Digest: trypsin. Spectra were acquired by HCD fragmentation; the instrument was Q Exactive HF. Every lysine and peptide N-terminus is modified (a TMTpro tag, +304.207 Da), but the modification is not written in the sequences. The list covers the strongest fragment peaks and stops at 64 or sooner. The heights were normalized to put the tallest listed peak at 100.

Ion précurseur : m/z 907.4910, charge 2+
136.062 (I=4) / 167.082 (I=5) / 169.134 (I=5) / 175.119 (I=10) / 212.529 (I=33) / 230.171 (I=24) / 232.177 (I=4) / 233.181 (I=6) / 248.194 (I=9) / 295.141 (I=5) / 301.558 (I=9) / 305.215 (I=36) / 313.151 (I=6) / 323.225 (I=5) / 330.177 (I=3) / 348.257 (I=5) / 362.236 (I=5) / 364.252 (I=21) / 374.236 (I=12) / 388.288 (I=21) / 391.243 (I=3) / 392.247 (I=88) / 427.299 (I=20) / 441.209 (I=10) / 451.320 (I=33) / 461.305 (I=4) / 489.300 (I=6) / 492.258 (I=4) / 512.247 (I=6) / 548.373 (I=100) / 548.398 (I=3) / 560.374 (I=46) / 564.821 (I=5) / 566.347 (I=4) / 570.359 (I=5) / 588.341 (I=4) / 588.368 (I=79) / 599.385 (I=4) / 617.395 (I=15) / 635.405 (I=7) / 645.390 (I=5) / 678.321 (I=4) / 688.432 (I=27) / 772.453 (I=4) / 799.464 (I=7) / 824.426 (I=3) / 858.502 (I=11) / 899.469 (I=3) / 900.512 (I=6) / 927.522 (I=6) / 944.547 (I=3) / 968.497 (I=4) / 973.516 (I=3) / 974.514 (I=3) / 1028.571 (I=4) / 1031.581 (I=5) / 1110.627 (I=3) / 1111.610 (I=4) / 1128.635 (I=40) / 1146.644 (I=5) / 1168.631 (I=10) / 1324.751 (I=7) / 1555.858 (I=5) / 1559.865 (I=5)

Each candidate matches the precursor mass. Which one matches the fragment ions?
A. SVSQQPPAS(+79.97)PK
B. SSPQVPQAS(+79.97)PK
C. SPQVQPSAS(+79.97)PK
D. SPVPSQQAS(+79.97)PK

Answer D: SPVPSQQAS(+79.97)PK. Matched b and y ions stand at 4 for A, 5 for B, 5 for C and 8 for D.

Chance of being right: 0.99
Fragment assignments: {"295.141": "internal-PSQ-H2O", "305.215": "tag ion", "313.151": "internal-PSQ", "364.252": "a1+", "392.247": "b1+", "441.209": "internal-PSQQ", "451.320": "y1+", "461.305": "a2+", "489.300": "b2+", "512.247": "internal-PSQQA", "548.373": "y2+", "560.374": "a3+", "564.821": "y8-H3PO4++", "570.359": "b3-H2O+", "588.368": "b3+", "617.395": "y3-H3PO4+", "688.432": "y4-H3PO4+", "772.453": "b5+", "858.502": "prec-H3PO4++", "900.512": "b6+", "944.547": "y6-H3PO4+", "1028.571": "b7+", "1031.581": "y7-H3PO4+", "1128.635": "y8-H3PO4+", "1168.631": "b9-H3PO4+", "1324.751": "y10-H3PO4+"}